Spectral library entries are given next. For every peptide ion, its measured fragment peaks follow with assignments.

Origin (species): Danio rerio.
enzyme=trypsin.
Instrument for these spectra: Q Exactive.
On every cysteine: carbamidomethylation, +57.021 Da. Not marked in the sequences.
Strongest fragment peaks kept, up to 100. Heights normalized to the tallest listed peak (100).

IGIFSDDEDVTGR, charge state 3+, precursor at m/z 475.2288
101.071	3	?
102.055	21	immonium E
103.054	2	?
110.071	7	?
112.087	3	immonium R-NH3
115.087	4	?
116.071	3	?
120.081	66	immonium F
127.050	4	?
129.102	8	?
130.050	3	?
130.065	5	?
130.087	2	?
131.081	3	?
132.102	15	?
136.076	16	?
143.118	16	a2
147.112	5	?
157.061	2	?
158.092	11	y1-NH3
159.076	7	?
159.092	7	?
166.085	3	?
171.113	11	b2
173.128	5	?
175.119	20	y1
183.149	6	?
185.056	4	?
185.164	4	?
187.107	12	?
188.071	2	?
189.123	4	?
197.129	5	?
198.087	2	?
199.180	3	?
201.123	8	?
203.066	8	?
205.097	3	?
207.113	4	?
209.140	4	?
211.144	7	?
212.102	3	?
213.160	3	?
215.113	5	y2-NH3
215.139	2	?
217.081	4	?
217.135	2	?
219.150	10	?
226.118	3	?
227.066	2	?
227.102	2	?
229.117	3	?
229.154	100	?
231.060	4	?
232.140	20	y2
233.164	5	?
235.107	5	?
237.134	7	?
239.175	3	?
243.133	5	?
245.076	10	?
245.129	2	?
247.144	3	?
261.160	4	?
263.139	19	?
273.159	3	?
284.196	15	b3
289.161	5	?
298.145	2	?
310.212	3	?
316.161	7	y3-NH3
318.093	6	int. SDD
318.181	5	int. GIF
325.187	4	?
332.124	3	int. FSD-H2O
333.188	65	y3
347.181	4	?
350.134	3	int. FSD
360.103	4	int. DDE
365.192	2	?
369.687	3	?
376.223	2	?
387.201	2	?
403.270	4	?
404.228	3	?
405.214	2	int. GIFS
432.256	28	y4
465.159	5	int. FSDD
478.275	3	?
503.298	3	?
547.282	32	y5
556.332	2	?
561.313	6	?
626.398	4	?
658.313	3	y6-H2O
671.344	3	?
676.320	5	y6
707.295	2	?
791.352	3	y7
993.406	2	y9
Estimated confidence: 0.99

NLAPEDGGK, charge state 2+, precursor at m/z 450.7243
70.066	52	immonium P
72.081	63	?
74.061	22	?
76.251	4	?
84.045	19	immonium E-H2O
84.081	36	immonium K-NH3
86.097	83	immonium L/I
87.056	15	a1
88.040	33	immonium D
101.071	25	?
102.056	15	immonium E
110.071	34	?
118.086	5	?
120.066	7	?
120.081	16	?
129.102	29	y1-H2O
130.087	11	y1-NH3
133.043	4	?
134.993	12	?
136.075	17	?
141.102	4	?
143.117	6	?
147.112	21	y1
155.080	5	?
155.118	20	?
166.061	6	?
167.093	5	?
171.076	11	?
175.119	20	?
183.113	24	?
185.091	5	?
186.124	5	y2-H2O
189.086	13	?
195.087	17	?
199.106	5	?
200.139	100	a2
207.097	4	?
210.025	6	?
211.106	7	b2-NH3
222.087	5	?
228.134	40	b2
239.113	29	?
240.136	5	?
261.155	16	y3
282.145	5	b3-NH3
299.171	14	b3
301.642	14	y6++
322.140	5	?
326.166	4	?
342.129	6	int. PED
369.222	25	?
376.182	12	y4
398.695	8	?
595.276	11	?
602.277	38	y6
603.288	5	?
661.325	17	?
673.310	26	y7
Estimated confidence: 0.99

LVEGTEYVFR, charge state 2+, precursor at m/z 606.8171
84.045	15	immonium E-H2O
84.081	8	?
86.097	100	immonium L/I
87.056	5	?
88.040	2	?
89.071	5	?
98.097	2	?
101.071	17	?
102.055	9	immonium E
104.053	4	?
110.071	3	?
112.087	2	immonium R-NH3
113.071	3	?
115.087	2	?
116.071	2	?
118.086	5	?
120.081	22	immonium F
129.102	12	?
130.050	2	?
130.065	2	?
130.086	3	?
131.081	4	int. GT-CO
132.101	4	?
136.075	23	immonium Y
141.066	3	int. GT-H2O
141.102	2	?
143.118	14	?
147.112	5	?
158.092	3	y1-NH3
159.076	6	int. GT
159.092	6	?
165.054	2	?
169.061	3	int. EG-H2O
169.134	2	?
171.112	2	?
172.116	3	?
173.130	2	?
175.119	17	y1
182.081	2	?
183.076	3	?
185.092	2	?
185.129	2	?
185.164	81	a2
186.124	2	?
187.071	4	int. EG
187.107	4	?
187.144	13	?
197.129	3	?
199.144	2	?
199.180	2	?
200.102	7	?
200.139	2	?
201.123	10	int. VE-CO
204.134	3	?
213.086	2	?
213.159	23	b2
215.139	12	?
216.098	2	?
217.136	7	?
223.107	2	?
229.117	6	int. VE
229.154	4	?
231.116	3	?
242.149	2	?
243.134	2	?
244.091	3	?
248.139	3	?
258.146	2	?
261.158	3	?
263.138	2	int. YV
270.108	4	?
272.161	2	?
276.133	2	?
290.149	2	?
305.160	4	y2-NH3
322.186	7	y2
330.166	3	?
343.197	6	?
375.202	6	?
381.139	5	?
399.147	2	?
421.256	7	y3
422.013	2	?
488.234	2	?
562.215	2	?
584.318	13	y4
621.298	2	?
713.365	6	y5
714.378	2	?
747.416	3	?
768.399	2	?
769.407	3	?
770.400	2	?
814.407	4	y6
829.412	2	?
853.420	2	y7-H2O
871.428	22	y7
982.461	9	y8-H2O
1000.471	44	y8
1099.535	6	y9
Estimated confidence: 0.99

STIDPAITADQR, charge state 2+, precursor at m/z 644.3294
98.061	7	?
101.071	31	immonium Q
102.055	12	?
110.072	28	?
116.071	20	?
120.081	24	?
129.066	5	?
129.102	54	?
130.050	5	?
130.086	22	?
132.101	9	?
136.075	51	?
138.055	5	?
141.102	20	?
143.081	20	?
143.118	14	?
147.113	45	?
156.076	34	?
157.097	5	?
157.133	6	?
159.092	6	?
159.112	8	?
161.092	32	a2
165.055	9	?
167.081	20	?
169.097	39	?
171.076	18	b2-H2O
171.113	5	?
173.128	16	?
175.119	23	y1
181.061	6	?
182.081	19	?
183.112	8	?
185.092	13	?
185.165	11	?
187.108	10	?
187.143	10	?
189.087	54	b2
197.129	6	?
198.087	8	?
199.107	5	?
200.139	6	?
201.123	14	?
204.134	6	?
213.087	15	?
213.159	9	?
215.139	11	?
223.107	11	?
226.082	8	?
226.118	9	?
228.134	15	?
229.118	12	?
240.133	14	?
243.109	5	?
244.092	6	?
256.128	7	?
257.161	15	?
258.144	26	?
264.134	9	?
269.158	8	?
275.170	14	?
282.180	9	int. PAI
284.124	18	int. DPA
284.160	23	b3-H2O
303.177	78	y2
330.166	9	int. TID
349.223	14	?
374.241	8	?
377.217	7	?
385.178	7	?
399.178	12	?
417.194	10	b4
436.234	13	y8++
445.228	5	?
448.708	5	?
489.242	10	y4
506.264	12	?
532.264	9	?
547.251	6	?
554.306	33	?
554.805	36	?
569.291	6	int. PAITAD
590.288	35	y5
590.830	5	?
591.281	7	?
635.302	26	?
676.347	6	?
703.374	20	y6
731.389	8	?
734.370	19	?
736.367	6	?
774.410	16	y7
797.338	8	?
807.419	7	?
833.439	9	?
871.462	100	y8
986.488	24	y9
1099.565	5	y10
1107.593	6	?
1108.599	6	?
Estimated confidence: 0.99

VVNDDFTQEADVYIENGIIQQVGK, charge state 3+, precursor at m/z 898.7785
186.123	10	y2-H2O
187.107	21	y2-NH3
197.128	10	?
199.144	33	b2
201.123	23	?
204.134	100	y2
211.144	8	?
212.102	7	int. TQ-H2O
213.087	32	?
215.102	7	int. DV
215.139	20	int. IE-CO
217.118	12	?
229.118	10	?
229.154	33	?
230.077	20	int. ND
230.113	11	int. TQ
235.108	8	?
235.144	6	int. VY-CO
240.097	9	int. QE-H2O
242.149	48	int. IQ
243.134	33	int. IE
244.092	12	int. EN
249.159	36	int. YI-CO
257.124	24	int. QQ
258.107	7	int. QE
260.159	7	?
263.139	9	int. VY
270.108	11	?
277.154	10	int. YI
284.139	8	?
285.156	21	int. NGI
299.172	9	?
301.114	6	int. ENG
303.202	43	y3
313.187	11	b3
314.135	8	?
316.113	7	int. EAD
333.175	7	?
340.188	9	?
341.145	11	?
344.146	9	?
345.104	23	int. NDD
356.191	9	int. QQV
357.178	12	int. IEN
359.120	9	?
368.192	8	?
369.176	11	?
370.209	24	int. IQQ
378.126	7	int. DDF
397.171	6	?
413.252	18	y8-NH3++
414.236	26	y4-NH3
424.177	9	?
426.158	6	?
431.200	8	?
431.261	42	y4
432.258	7	?
444.170	22	int. VNDD
480.246	11	?
524.731	9	?
528.202	10	?
541.309	10	?
542.295	39	y5-NH3
543.239	28	b5
545.221	22	?
546.217	10	?
559.321	59	y5
575.213	8	?
577.261	7	?
578.252	8	?
593.224	9	?
622.239	7	?
636.263	19	?
645.293	7	?
654.272	20	?
672.404	86	y6
673.299	9	?
690.312	25	b6
692.307	8	?
725.307	10	?
785.481	10	y7
791.348	19	b7
842.510	45	y8
919.414	26	b8
956.555	50	y9
998.426	9	?
1008.481	21	?
1048.466	18	b9
1068.575	23	y10-NH3
1085.598	56	y10
1119.483	9	b10
1195.547	9	?
1198.670	30	y11
1234.520	46	b11
1315.568	9	b12-H2O
1316.580	10	b12-NH3
1333.576	20	b12
1334.613	39	?
1360.598	9	?
1361.735	37	y12
Estimated confidence: 0.99

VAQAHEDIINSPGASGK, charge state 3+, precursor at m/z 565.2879
120.081	13	?
129.102	40	y1-H2O
130.086	8	y1-NH3
132.102	3	?
133.061	3	?
136.076	21	?
143.118	34	a2
147.112	21	y1
155.082	10	int. PG
157.061	4	?
159.113	4	?
167.081	3	int. SP-H2O
171.113	15	b2
173.128	25	?
174.087	3	int. NS-CO
175.119	4	?
183.112	3	?
185.092	7	int. SP
185.165	7	?
186.123	9	y2-H2O
187.107	4	y2-NH3
197.129	7	?
199.180	14	int. II-CO
200.104	3	int. AQ
200.139	4	int. IN-CO
201.123	20	int. DI-CO
202.082	3	int. NS
204.134	12	y2
212.103	3	?
213.087	3	?
214.118	4	?
215.139	4	?
216.097	3	int. GAS
217.118	3	?
226.119	14	int. PGA
227.103	4	?
227.175	7	int. II
228.134	8	int. IN
229.118	3	int. DI
234.145	6	?
240.134	4	?
241.082	4	?
242.186	10	?
254.150	3	?
258.144	4	?
258.642	8	y6++
270.146	4	?
276.155	3	?
279.133	74	?
286.139	3	?
291.166	30	y3
295.139	7	?
299.170	4	b3
313.150	10	int. SPGA
362.203	4	y4
376.171	3	b7++
382.134	16	int. HED
388.182	8	?
418.716	4	?
419.223	26	y5
443.235	4	?
453.173	8	int. AHED
474.249	3	?
479.271	3	a5
495.224	3	?
498.268	13	y6-H2O
507.267	8	b5
516.277	100	y6
538.256	3	?
542.306	8	?
576.301	10	?
581.230	8	?
603.307	28	y7
628.338	13	?
636.309	8	b6
647.339	7	?
652.273	10	?
699.340	9	y8-H2O
700.330	12	y8-NH3
715.363	11	?
717.351	49	y8
737.362	4	?
743.368	7	?
746.369	4	?
751.335	69	b7
758.346	3	?
765.349	11	?
776.371	13	?
819.397	3	?
830.430	4	y9
831.407	3	?
836.422	16	a8
859.443	9	?
864.420	61	b8
887.416	4	?
904.443	3	?
929.476	3	?
960.494	4	?
977.498	11	b9
1017.513	4	?
Estimated confidence: 0.99